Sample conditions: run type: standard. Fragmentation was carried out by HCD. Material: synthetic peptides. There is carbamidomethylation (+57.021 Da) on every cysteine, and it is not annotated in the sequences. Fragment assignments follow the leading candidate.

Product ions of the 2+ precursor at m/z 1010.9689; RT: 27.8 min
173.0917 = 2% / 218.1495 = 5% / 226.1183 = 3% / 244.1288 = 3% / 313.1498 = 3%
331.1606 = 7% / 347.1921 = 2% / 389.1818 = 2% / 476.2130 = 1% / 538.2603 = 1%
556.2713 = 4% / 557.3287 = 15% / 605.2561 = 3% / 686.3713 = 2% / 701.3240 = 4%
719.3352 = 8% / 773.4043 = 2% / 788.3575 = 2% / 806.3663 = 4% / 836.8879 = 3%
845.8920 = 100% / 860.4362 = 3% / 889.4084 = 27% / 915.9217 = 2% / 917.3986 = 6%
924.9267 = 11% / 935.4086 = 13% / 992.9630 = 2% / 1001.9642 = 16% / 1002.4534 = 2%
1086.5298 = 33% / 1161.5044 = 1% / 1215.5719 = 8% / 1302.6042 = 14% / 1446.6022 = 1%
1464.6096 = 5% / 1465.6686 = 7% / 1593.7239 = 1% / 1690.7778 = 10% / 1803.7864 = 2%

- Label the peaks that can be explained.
  b2 = 173.0917; y2 = 218.1495; b3-H2O = 226.1183; b3 = 244.1288; b4-H2O = 313.1498; b4 = 331.1606; y3 = 347.1921; internal PQY = 389.1818; internal SPQY = 476.2130; b6-H2O = 538.2603; b6 = 556.2713; y5 = 557.3287; internal PQYSE = 605.2561; y6 = 686.3713; b7-H2O = 701.3240; b7 = 719.3352; y7 = 773.4043; b8-H2O = 788.3575; b8 = 806.3663; y15-H2O++ = 836.8879; y15++ = 845.8920; y8 = 860.4362; y16++ = 889.4084; y17-H2O++ = 915.9217; b9-H2O = 917.3986; y17++ = 924.9267; b9 = 935.4086; precursor-H2O++ = 1001.9642; precursor-NH3++ = 1002.4534; y10 = 1086.5298; b11 = 1161.5044; y11 = 1215.5719; y12 = 1302.6042; b14-H2O = 1446.6022; b14 = 1464.6096; y13 = 1465.6686; y14 = 1593.7239; y15 = 1690.7778; b17 = 1803.7864

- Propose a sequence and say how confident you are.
  TAASPQYSEPESSEPLEAK
How sure: almost certain, 99%
Next best: none close